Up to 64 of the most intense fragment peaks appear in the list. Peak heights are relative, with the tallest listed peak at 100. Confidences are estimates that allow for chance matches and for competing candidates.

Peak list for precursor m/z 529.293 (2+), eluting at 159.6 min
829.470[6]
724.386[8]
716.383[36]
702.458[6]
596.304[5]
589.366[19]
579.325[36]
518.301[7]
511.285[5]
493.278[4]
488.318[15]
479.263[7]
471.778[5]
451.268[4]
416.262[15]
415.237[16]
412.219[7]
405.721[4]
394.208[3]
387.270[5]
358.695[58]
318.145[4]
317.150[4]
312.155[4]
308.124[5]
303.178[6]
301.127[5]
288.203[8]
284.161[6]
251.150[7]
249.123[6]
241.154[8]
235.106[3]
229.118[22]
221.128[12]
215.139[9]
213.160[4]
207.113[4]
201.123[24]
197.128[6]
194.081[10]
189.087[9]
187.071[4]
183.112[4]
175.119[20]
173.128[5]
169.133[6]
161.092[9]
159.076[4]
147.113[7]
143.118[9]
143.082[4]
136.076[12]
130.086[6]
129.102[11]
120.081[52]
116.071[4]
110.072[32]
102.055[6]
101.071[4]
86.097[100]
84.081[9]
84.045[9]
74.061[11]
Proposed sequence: DLIHYLAGR
Assignment confidence: 99%
Monoisotopic mass: 1056.5716 Da | Backbone bonds with an ion: 7 of 8 | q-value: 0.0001 | Measured neutral mass: 1056.571 Da | Order not shown by the fragments: A7-G8
Peak assignments:
86.10: immonium L/I
110.07: immonium H
136.08: immonium Y
175.12: y1
201.12: a2
229.12: b2
251.15: internal IH
301.13: internal HY
303.18: y3
358.70: y6^2+
415.24: y7^2+
416.26: y4
451.27: a4
471.78: y8^2+
479.26: b4
579.33: y5
716.38: y6
829.47: y7

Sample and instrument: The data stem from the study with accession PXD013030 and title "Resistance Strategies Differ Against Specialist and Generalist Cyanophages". Recorded for this sample: organism: Synechococcus; treatment: uninfected. Peptides were generated by digestion with trypsin. Instrument = Q Exactive; fragmentation = HCD.